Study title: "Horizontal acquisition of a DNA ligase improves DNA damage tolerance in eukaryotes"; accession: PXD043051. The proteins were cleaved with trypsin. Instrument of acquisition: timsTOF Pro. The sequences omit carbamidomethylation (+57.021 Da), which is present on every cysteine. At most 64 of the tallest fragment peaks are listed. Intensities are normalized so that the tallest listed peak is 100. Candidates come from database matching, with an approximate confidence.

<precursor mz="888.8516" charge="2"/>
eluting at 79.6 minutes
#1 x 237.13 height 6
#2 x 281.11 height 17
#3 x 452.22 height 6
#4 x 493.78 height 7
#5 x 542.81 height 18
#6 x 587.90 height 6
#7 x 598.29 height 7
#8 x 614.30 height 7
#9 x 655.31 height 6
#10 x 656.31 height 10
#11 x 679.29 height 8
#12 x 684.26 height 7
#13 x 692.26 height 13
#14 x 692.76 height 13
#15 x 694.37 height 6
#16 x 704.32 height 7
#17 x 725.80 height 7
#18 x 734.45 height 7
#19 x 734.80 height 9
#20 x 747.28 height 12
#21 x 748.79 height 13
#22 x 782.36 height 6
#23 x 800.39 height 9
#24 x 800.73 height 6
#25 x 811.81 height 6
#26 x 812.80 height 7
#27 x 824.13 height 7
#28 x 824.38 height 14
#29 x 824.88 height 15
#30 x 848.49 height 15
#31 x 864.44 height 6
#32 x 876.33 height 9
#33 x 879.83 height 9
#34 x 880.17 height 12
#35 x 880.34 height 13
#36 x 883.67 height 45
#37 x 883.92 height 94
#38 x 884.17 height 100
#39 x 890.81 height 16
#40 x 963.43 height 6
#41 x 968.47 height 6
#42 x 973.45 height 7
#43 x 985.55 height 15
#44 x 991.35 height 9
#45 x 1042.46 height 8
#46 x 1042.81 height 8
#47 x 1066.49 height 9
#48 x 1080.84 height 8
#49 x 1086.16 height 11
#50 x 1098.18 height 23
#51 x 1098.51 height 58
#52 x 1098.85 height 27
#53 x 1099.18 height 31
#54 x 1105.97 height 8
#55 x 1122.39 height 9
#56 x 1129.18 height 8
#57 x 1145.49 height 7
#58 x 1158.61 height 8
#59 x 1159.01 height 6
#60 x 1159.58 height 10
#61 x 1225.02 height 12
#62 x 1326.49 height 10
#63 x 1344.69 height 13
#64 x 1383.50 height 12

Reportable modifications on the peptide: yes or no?
No modifications to list.

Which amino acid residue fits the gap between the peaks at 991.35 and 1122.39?
The match is methionine (M): gap 131.04, residue mass 131.04.

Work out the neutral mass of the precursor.
Subtract 1.00728 from the m/z and multiply the result by 2: 1775.689 Da.

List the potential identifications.
KDDSDEGEDMGFGLFD (confident)

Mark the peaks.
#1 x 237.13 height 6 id unknown
#2 x 281.11 height 17 id y2
#3 x 452.22 height 6 id unknown
#4 x 493.78 height 7 id unknown
#5 x 542.81 height 18 id unknown
#6 x 587.90 height 6 id unknown
#7 x 598.29 height 7 id y5
#8 x 614.30 height 7 id unknown
#9 x 655.31 height 6 id y6
#10 x 656.31 height 10 id unknown
#11 x 679.29 height 8 id unknown
#12 x 684.26 height 7 id unknown
#13 x 692.26 height 13 id b13++
#14 x 692.76 height 13 id b13++ isotope
#15 x 694.37 height 6 id unknown
#16 x 704.32 height 7 id unknown
#17 x 725.80 height 7 id unknown
#18 x 734.45 height 7 id unknown
#19 x 734.80 height 9 id unknown
#20 x 747.28 height 12 id b7
#21 x 748.79 height 13 id b14++
#22 x 782.36 height 6 id unknown
#23 x 800.39 height 9 id unknown
#24 x 800.73 height 6 id unknown
#25 x 811.81 height 6 id unknown
#26 x 812.80 height 7 id unknown
#27 x 824.13 height 7 id unknown
#28 x 824.38 height 14 id unknown
#29 x 824.88 height 15 id unknown
#30 x 848.49 height 15 id unknown
#31 x 864.44 height 6 id unknown
#32 x 876.33 height 9 id b8
#33 x 879.83 height 9 id precursor-H2O++
#34 x 880.17 height 12 id unknown
#35 x 880.34 height 13 id precursor-NH3++
#36 x 883.67 height 45 id unknown
#37 x 883.92 height 94 id unknown
#38 x 884.17 height 100 id unknown
#39 x 890.81 height 16 id unknown
#40 x 963.43 height 6 id unknown
#41 x 968.47 height 6 id unknown
#42 x 973.45 height 7 id unknown
#43 x 985.55 height 15 id unknown
#44 x 991.35 height 9 id b9
#45 x 1042.46 height 8 id unknown
#46 x 1042.81 height 8 id unknown
#47 x 1066.49 height 9 id unknown
#48 x 1080.84 height 8 id unknown
#49 x 1086.16 height 11 id unknown
#50 x 1098.18 height 23 id unknown
#51 x 1098.51 height 58 id unknown
#52 x 1098.85 height 27 id unknown
#53 x 1099.18 height 31 id unknown
#54 x 1105.97 height 8 id unknown
#55 x 1122.39 height 9 id b10
#56 x 1129.18 height 8 id unknown
#57 x 1145.49 height 7 id unknown
#58 x 1158.61 height 8 id unknown
#59 x 1159.01 height 6 id unknown
#60 x 1159.58 height 10 id unknown
#61 x 1225.02 height 12 id unknown
#62 x 1326.49 height 10 id b12
#63 x 1344.69 height 13 id unknown
#64 x 1383.50 height 12 id b13

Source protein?
Large ribosomal subunit protein P1 (EDS130_LOCUS1255, A0A814AGK0, Adineta ricciae), residues 105 to 120 (shared; other genes: 1).